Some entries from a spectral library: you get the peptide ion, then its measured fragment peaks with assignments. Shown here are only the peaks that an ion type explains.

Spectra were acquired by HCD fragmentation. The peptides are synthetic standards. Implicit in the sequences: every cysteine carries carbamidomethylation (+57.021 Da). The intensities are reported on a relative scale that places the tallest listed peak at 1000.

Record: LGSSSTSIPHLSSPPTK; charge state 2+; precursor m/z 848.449
345.214	22 y3
442.267	195 y4
515.247	26 b6-H2O
529.297	62 y5
533.258	24 b6
602.278	64 b7-H2O
616.329	95 y6
620.289	52 b7
676.366	37 y13²⁺
705.375	49 a8
715.363	219 b8-H2O
719.883	34 y14²⁺
729.414	32 y7
733.375	173 b8
763.405	48 y15²⁺
791.913	39 y16²⁺
839.450	262 parent-H2O²⁺
866.464	31 y8
963.527	1000 y9
967.489	31 b10
1076.617	56 y10
1080.575	52 b11
1163.639	76 y11
1167.609	37 b12
1254.635	84 b13
1264.689	40 y12
1351.726	25 y13
Probability: 0.99

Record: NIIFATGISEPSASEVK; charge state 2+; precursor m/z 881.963
120.081	81 immonium F
129.102	39 y1-H2O
147.113	61 y1
200.139	1000 a2
217.081	55 int(SE)
228.133	676 b2
233.164	91 int(IF-CO)
238.118	55 int(PSA-H2O)
246.180	91 y2
256.128	68 int(PSA)
261.159	108 int(IF)
323.207	38 b3-H2O
332.196	41 int(IFA)
341.217	336 b3
343.159	37 int(PSAS)
357.211	38 y3-H2O
462.255	134 y4
472.200	182 int(PSASE)
533.292	74 y5
543.277	43 y11-H2O²⁺
571.270	130 int(PSASEV)
699.363	90 y7-H2O
717.375	643 y7
828.406	49 y8-H2O
846.414	57 y8
933.449	222 y9
1046.529	52 y10
1103.557	107 y11
1204.605	99 y12
1275.633	81 y13
1422.703	66 y14
Probability: 0.99

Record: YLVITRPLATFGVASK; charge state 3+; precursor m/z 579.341
136.075	148 immonium Y
234.144	21 y2
249.159	329 a2
277.154	210 b2
305.181	17 y3
376.222	35 b3
573.834	17 y11²⁺
624.357	129 y12²⁺
680.899	392 y13²⁺
721.429	21 y14-H2O²⁺
730.433	1000 y14²⁺
786.975	103 y15²⁺
990.560	10 y10
Probability: 0.99